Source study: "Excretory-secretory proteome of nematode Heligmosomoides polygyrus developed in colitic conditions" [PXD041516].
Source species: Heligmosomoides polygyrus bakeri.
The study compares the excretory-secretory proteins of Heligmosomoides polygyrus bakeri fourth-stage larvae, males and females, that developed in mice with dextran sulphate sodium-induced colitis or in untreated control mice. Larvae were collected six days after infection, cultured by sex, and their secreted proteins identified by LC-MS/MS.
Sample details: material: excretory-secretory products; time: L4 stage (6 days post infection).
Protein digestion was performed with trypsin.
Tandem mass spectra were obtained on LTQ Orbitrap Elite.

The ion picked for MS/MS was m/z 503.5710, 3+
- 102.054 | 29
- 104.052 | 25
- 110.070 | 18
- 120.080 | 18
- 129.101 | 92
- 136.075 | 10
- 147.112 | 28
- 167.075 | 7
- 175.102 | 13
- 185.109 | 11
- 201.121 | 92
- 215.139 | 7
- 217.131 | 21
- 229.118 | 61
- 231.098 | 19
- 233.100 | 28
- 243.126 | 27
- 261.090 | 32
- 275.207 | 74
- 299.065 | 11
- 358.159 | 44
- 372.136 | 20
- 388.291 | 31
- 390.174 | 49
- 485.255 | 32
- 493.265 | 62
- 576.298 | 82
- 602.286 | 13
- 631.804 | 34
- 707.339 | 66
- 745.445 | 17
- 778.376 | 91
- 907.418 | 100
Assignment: VEEMIEAMADDKK (confidence 99%)
PTMs: none
Molecular formula: C62H105N15O24S2
Calculated mass: 1507.6898 Da
Precursor error: +0.9 ppm
Explained intensity: 66%
Cleavages seen: 8 of 12
Protein's organism: Heligmosomoides polygyrus
Precursor neutral mass: 1507.691 Da
What each peak is: 102.05 = imm. E; 104.05 = imm. M; 129.10 = y1-18; 147.11 = y1; 201.12 = a2; 229.12 = b2; 261.09 = int EM; 275.21 = y2; 358.16 = b3; 576.30 = y5; 602.29 = b5; 707.34 = y6; 778.38 = y7; 907.42 = y8